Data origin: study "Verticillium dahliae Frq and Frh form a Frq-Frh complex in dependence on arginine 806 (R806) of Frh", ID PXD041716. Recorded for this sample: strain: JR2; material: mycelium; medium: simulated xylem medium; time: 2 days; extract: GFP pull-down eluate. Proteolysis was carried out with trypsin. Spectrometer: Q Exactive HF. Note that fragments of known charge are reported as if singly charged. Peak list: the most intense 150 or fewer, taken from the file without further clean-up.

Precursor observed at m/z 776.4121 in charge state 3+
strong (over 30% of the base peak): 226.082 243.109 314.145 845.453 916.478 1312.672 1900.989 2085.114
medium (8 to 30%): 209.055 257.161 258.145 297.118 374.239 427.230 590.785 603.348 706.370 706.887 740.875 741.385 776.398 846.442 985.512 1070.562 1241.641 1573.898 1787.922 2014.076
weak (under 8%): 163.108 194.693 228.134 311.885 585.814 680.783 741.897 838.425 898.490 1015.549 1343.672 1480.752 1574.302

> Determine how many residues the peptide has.
Peptide length = 24 residues.

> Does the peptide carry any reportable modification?
None.

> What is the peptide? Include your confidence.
{"NQAILIGHHGEAAVAGNASAAVQK": 0.99}

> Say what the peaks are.
374.239 y3+; 603.348 y6+; 845.453 y9+; 916.478 y10+; 1015.549 y11+; 1343.672 y15+; 1480.752 y16+; 740.875 y16++; 1787.922 y19+; 1900.989 y20+; 2014.076 y21+; 2085.114 y22+; 243.109 b2+; 314.145 b3+; 427.230 b4+; 585.814 b11++; 1241.641 b12+; 1312.672 b13+; 706.370 b14++; 741.897 b15++; 257.161 y2-H2O+; 258.145 y2-NH3+; 898.490 y10-H2O+; 226.082 b2-NH3+; 297.118 b3-NH3+; 228.134 internal VQ

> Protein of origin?
Profilin (BJF96_g202, A0A444S5Q3), residues 98 to 121.

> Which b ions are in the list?
b2, b3, b4, b11, b12, b13, b14 and b15.

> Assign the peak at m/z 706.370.
The identity of the m/z 706.370 peak is b14++: the first 14 residues (NQAILIGHHGEAAV), charge 2+.